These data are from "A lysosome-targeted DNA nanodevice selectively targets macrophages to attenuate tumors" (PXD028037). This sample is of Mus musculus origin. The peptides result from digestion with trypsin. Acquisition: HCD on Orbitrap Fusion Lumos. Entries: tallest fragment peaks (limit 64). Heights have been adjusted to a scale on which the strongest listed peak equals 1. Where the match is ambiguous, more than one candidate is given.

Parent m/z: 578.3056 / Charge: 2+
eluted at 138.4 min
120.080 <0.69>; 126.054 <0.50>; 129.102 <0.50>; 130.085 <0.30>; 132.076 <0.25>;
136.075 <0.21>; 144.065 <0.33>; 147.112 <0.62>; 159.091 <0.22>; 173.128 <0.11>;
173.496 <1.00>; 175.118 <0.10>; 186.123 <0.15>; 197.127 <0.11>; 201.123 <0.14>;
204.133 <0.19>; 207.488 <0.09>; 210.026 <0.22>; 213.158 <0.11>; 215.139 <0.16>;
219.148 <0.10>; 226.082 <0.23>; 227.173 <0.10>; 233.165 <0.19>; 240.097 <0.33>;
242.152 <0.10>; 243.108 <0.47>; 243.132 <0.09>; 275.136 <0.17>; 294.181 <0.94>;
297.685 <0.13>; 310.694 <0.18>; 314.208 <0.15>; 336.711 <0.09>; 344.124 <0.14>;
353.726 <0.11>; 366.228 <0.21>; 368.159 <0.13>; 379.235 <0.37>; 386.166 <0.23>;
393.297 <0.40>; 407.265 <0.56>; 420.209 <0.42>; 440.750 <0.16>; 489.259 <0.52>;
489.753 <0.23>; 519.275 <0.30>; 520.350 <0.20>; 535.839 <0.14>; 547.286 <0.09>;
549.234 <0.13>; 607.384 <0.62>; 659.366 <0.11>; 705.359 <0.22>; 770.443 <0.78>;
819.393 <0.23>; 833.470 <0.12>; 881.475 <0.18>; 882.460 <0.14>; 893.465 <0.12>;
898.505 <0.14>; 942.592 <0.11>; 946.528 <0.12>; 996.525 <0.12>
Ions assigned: y1+ +K (147.112); y2+ +F (294.181); y3+ +L (407.265); y4+ +I (520.350); y5+ +S (607.384); y6+ +Y (770.443); y7+ +Q (898.505); b1+ +(ac)-T (144.065); b3+ +NQ (386.166); b4+ +Y (549.234); y1-H2O+ (129.102); y1-NH3+ (130.085); y7-NH3+ (881.475); y7-H2O++ (440.750); b2-H2O+ (240.097); b3-H2O+ (368.159); internal SIL (314.208); imm F (120.080); imm Y (136.075)
Top hit: (ac)-TNQYSILFK (prob. 0.99)
Modifications: acetylation on the N-terminus
Monoisotopic mass: 1154.5972 Da
Precursor error: -0.5 ppm
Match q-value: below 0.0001
Protein match: Superkiller complex protein 8 (Skic8, Q9ERF3)
Residues: 2-10
Taxon: Mus musculus